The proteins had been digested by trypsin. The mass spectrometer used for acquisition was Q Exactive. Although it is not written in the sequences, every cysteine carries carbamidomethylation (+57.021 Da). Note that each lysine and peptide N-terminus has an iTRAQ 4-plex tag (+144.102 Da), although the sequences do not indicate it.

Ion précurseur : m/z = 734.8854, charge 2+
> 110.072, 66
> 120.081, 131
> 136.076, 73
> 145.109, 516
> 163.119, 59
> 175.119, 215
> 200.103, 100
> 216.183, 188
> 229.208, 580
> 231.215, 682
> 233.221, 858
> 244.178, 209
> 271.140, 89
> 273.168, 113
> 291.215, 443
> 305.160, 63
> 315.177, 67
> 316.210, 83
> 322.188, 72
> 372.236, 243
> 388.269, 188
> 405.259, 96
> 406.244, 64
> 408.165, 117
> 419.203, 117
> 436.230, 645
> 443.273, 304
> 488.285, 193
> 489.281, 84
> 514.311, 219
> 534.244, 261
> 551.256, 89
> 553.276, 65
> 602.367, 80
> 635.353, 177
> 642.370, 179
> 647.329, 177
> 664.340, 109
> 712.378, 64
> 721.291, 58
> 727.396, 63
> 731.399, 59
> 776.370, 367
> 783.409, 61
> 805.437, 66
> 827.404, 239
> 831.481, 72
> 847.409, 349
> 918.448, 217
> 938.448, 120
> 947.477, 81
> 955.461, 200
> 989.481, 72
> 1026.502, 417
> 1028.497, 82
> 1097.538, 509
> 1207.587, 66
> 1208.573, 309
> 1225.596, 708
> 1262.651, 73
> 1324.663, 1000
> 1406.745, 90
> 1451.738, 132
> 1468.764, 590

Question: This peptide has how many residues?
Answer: Length: 11 residues.

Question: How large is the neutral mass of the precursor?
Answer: By the relation M = (m/z − 1.00728) × 2, M is 1467.756 Da.

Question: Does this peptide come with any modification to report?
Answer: Yes, record deamidation on N8.

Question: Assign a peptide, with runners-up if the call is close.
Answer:
  VQAAQYLN[+0.9840]NFR (99%)

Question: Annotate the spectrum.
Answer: 120.081: Imm-F, 136.076: Imm-Y, 145.109: tag ion, 175.119: y1, 216.183: a1, 244.178: b1, 271.140: internal QAA, 305.160: y2-NH3, 322.188: y2, 372.236: b2, 419.203: y3-NH3, 436.230: y3, 443.273: b3, 514.311: b4, 551.256: y4, 642.370: b5, 664.340: y5, 805.437: b6, 827.404: y6, 955.461: y7, 1026.502: y8, 1097.538: y9, 1208.573: y10-NH3, 1225.596: y10, 1468.764: parent

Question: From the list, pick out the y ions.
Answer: y1, y2, y3, y4, y5, y6, y7, y8, y9 and y10.

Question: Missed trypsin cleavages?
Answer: There are none.